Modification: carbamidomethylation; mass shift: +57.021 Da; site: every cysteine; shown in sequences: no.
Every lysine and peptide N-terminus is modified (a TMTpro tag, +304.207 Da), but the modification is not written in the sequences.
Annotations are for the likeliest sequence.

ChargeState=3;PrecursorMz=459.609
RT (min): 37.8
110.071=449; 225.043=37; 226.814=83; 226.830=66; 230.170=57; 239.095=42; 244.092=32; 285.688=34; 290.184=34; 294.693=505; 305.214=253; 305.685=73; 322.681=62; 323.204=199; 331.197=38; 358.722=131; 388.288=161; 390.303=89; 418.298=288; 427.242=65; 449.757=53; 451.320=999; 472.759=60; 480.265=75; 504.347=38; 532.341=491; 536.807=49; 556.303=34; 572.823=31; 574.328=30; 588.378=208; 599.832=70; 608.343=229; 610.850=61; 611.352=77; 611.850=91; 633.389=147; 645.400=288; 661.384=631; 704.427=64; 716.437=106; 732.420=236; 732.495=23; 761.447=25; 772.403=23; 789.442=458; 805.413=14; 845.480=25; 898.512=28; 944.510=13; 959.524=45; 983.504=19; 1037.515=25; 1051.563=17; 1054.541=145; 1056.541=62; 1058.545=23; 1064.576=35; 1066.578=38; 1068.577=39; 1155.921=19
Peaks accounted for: y1 (451.320); y2 (588.378); y2(2+) (294.693); y3 (645.400); y3(2+) (323.204); y4 (716.437); y4(2+) (358.722); y5 (845.480); y6 (959.524); y6(2+) (480.265); b1 (418.298); b2 (532.341); b3 (661.384); b4 (732.420); b5 (789.442); a1 (390.303); a2 (504.347); a3 (633.389); a4 (704.427); a5 (761.447); int NE (244.092); imm H (110.071); cleaved tag (305.214)
Best candidate: LNEAGHK (confidence 99%)
Elemental formula: C48[13C]14H103N13[15N]4O17; Calculated mass: 1375.8069 Da; Intensity explained: 74%; Precursor neutral mass: 1375.805 Da; Order not fixed by the main ion series: none

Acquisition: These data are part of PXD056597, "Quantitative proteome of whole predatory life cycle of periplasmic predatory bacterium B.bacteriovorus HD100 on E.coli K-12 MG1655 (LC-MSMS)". Sample species: Bdellovibrio bacteriovorus HD100. Conditions of this sample: strain: HD100 and K-12 MG1655; material: cell pellet; genotype: wild type; medium: Ca/HEPES buffer. Proteolytic enzyme: trypsin. Instrument | Orbitrap Fusion Lumos.